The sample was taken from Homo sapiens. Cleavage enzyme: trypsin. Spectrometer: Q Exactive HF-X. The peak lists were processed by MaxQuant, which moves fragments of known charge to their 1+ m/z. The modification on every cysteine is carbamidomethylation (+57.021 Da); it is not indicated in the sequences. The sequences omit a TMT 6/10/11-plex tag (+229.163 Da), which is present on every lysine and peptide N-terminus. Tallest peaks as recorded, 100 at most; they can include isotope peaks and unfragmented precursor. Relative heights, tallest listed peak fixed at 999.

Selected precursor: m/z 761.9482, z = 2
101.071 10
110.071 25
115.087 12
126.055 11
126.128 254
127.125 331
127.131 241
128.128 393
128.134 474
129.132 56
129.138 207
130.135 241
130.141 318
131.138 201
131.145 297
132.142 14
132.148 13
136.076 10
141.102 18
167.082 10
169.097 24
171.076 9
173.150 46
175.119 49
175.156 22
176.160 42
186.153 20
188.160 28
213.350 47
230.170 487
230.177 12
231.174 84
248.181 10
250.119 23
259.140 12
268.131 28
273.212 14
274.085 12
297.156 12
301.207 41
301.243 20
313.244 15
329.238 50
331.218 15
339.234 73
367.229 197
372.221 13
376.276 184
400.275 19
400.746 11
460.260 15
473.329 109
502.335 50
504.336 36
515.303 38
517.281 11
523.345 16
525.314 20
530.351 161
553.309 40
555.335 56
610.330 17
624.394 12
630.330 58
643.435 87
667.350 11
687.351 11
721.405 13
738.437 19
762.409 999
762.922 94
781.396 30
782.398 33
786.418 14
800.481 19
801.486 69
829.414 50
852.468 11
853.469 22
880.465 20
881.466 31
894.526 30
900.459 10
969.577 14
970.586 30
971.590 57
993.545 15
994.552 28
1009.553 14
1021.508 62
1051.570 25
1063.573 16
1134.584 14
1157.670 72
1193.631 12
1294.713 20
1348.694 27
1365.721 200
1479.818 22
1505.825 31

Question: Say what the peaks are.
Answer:
376.276,y1
473.329,y2
530.351,y3
643.435,y4
970.586,y8
367.229,b1
553.309,b2
610.330,b3
667.350,b4
781.396,b5
880.465,b6
993.545,b7
339.234,a1
525.314,a2
852.468,a6
110.071,H immonium
230.170,intact tag
126.128,reporter ion
127.125,reporter ion
127.131,reporter ion
128.128,reporter ion
128.134,reporter ion
129.132,reporter ion
129.138,reporter ion
130.135,reporter ion
130.141,reporter ion
131.138,reporter ion
131.145,reporter ion
132.142,reporter ion isotope
132.148,reporter ion isotope
231.174,intact tag isotope

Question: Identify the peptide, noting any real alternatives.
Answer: HWGGNVLGPK [99%]